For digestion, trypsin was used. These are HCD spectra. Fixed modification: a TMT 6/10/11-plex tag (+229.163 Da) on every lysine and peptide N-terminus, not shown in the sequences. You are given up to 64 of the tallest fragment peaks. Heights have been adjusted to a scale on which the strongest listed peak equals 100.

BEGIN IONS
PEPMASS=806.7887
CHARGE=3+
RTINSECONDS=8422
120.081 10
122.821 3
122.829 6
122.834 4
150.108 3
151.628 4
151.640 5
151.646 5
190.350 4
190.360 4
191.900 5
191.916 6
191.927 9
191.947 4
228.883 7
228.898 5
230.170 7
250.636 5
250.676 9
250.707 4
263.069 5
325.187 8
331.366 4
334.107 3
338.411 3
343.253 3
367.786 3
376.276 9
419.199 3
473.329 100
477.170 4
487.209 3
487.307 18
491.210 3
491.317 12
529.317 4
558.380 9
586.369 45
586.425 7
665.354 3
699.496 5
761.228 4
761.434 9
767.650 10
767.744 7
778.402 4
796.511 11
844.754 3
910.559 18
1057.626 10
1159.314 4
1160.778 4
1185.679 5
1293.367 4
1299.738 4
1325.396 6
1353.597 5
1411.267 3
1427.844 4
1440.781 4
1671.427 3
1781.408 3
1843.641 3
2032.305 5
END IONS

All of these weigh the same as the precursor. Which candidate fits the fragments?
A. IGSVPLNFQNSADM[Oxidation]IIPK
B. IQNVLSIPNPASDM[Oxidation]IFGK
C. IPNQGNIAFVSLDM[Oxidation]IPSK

A (IGSVPLNFQNSADM[Oxidation]IIPK). Count the b and y ions that match: 11 for A, 2 for B and 2 for C.

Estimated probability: 99%
Peak annotations:
376.276 y1
473.329 y2
699.496 y4
343.253 b1
487.307 b3
586.369 b4
796.511 b6
910.559 b7
1057.626 b8
1185.679 b9
1299.738 b10
1440.781 b12-NH3
558.380 a4
263.069 int. DM[Oxidation]
325.187 int. PLN
334.107 int. ADM[Oxidation]
120.081 imm. F
230.170 whole tag